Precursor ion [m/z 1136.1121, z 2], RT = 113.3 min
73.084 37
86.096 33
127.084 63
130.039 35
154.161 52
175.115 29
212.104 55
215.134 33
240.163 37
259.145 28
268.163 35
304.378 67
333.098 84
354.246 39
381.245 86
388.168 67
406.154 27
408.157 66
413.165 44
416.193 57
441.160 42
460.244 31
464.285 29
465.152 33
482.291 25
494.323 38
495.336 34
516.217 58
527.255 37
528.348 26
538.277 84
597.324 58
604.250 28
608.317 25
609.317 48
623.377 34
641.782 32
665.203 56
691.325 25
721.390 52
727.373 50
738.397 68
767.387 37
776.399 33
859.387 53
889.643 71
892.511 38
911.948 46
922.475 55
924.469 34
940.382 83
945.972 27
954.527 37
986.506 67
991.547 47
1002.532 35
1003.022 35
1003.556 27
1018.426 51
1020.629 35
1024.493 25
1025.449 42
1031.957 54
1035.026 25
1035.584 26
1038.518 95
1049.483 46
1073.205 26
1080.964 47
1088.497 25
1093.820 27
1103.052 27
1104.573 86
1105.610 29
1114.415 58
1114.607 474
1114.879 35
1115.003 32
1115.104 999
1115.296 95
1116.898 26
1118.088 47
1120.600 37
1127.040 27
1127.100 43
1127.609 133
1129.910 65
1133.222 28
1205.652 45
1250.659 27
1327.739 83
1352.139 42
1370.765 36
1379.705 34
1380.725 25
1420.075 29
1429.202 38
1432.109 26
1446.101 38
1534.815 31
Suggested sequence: GPILLEDYHLVEK(+43.01)IANFTR
Reliability: 65%
Other possibilities: none
Annotation: 175.115: y1; 608.317: y5; 721.390: y6; 892.511: y7; 1120.600: y9; 1370.765: y11; 945.972: y15(2+); 1002.532: y16(2+); 268.163: b3; 381.245: b4; 494.323: b5; 623.377: b6; 738.397: b7; 1038.518: b9; 1250.659: b11; 1379.705: b12; 259.145: y2-NH3; 767.387: b13-NH3(2+); 127.084: a2; 1127.100: precursor-H2O(2+); 1127.609: precursor-NH3(2+); 86.096: L/I immonium

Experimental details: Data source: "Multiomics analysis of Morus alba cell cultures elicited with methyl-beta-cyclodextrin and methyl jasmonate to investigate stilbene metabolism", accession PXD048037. The sample was taken from Morus alba. Recorded for this sample: material: suspension culture cells; extract: total protein, phenol extraction, tryptic digest. Proteolysis was carried out with trypsin. Recorded with CID fragmentation (instrument: 6550 iFunnel Q-TOF LC/MS).